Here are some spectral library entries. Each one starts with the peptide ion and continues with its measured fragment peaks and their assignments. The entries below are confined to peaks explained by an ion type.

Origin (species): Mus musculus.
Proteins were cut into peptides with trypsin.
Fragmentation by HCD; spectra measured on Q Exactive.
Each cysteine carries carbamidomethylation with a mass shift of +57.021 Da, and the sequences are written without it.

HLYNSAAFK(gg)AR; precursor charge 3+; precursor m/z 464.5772
110.0714 / 257 (imm. H), 120.0809 / 618 (imm. F), 136.0757 / 93 (imm. Y),
175.1187 / 220 (y1), 223.1552 / 176 (a2), 246.1560 / 332 (y2),
251.1497 / 426 (b2), 299.1419 / 342 (b5-H2O++), 308.1472 / 96 (b5++),
318.1842 / 218 (y4++), 334.6601 / 82 (b6-H2O++), 353.7031 / 55 (y5++),
396.2008 / 106 (b3-H2O), 414.2126 / 234 (b3), 461.2483 / 59 (internal AFK(gg)),
488.2938 / 536 (y3), 528.2567 / 345 (b4), 597.2769 / 426 (b5-H2O),
615.2883 / 424 (b5), 618.3400 / 32 (y4-NH3), 635.3616 / 882 (y4),
668.3104 / 108 (b6-H2O), 686.3250 / 137 (b6), 689.3732 / 66 (y5-NH3),
706.3987 / 999 (y5), 757.3568 / 128 (b7), 777.4381 / 124 (y6)
Match confidence: almost certain, 99%